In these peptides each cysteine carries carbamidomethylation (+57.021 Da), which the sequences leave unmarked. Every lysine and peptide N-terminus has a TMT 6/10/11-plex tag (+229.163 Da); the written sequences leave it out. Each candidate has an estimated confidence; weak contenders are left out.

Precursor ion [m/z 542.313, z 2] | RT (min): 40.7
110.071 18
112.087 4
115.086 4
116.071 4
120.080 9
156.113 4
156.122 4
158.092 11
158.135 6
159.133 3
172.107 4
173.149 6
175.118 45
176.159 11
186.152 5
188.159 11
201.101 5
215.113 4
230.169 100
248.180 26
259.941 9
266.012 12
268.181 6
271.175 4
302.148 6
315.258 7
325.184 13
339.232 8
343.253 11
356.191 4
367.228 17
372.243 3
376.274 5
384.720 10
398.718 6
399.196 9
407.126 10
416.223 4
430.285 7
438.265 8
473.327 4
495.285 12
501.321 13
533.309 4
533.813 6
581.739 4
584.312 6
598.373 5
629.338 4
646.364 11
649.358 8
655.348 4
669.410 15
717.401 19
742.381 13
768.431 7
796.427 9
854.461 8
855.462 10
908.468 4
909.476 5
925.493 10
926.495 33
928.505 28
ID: HAGPGFIR
Confidence: confident
Could also be: nothing close
Modifications: only the fixed ones
Chemical formula: C47[13C]4H79N14[15N]O11
Monoisotopic mass: 1082.6188 Da
Intensity explained: 47%
Cleavages seen: 6 of 7
Source protein: GRB2-associated-binding protein 3 (Gab3, Q8BSM5)
Protein's organism: Mus musculus
Identified fragments: 230.169 (intact tag); 175.118 (y1); 717.401 (y7); 110.071 (immonium H); 367.228 (b1); 325.184 (b5++); 495.285 (b3); 158.092 (y1-NH3); 646.364 (y6); 796.427 (b6); 120.080 (immonium F); 339.232 (a1); 438.265 (b2); 649.358 (b5); 768.431 (a6); 302.148 (internal-PGF); 398.718 (b6++); 112.087 (immonium R-NH3); 271.175 (y2-NH3); 533.309 (p-H2O++); 629.338 (y6-NH3)

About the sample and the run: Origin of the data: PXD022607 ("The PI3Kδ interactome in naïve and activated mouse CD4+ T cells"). The specimen is from Mus musculus. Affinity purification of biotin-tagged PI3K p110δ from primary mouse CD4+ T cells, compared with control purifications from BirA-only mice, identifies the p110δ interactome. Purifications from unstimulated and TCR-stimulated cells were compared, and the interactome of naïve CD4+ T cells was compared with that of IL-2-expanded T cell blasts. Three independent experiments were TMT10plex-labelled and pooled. Experimental condition: material: CD4+ T cell blasts; extract: streptavidin affinity purification; mixed: p110δ-AviTag vs control pull-down, unstimulated vs TCR-stimulated. For digestion, trypsin was used. The peptide ions were fragmented by HCD; the mass spectrometer was Q Exactive Plus.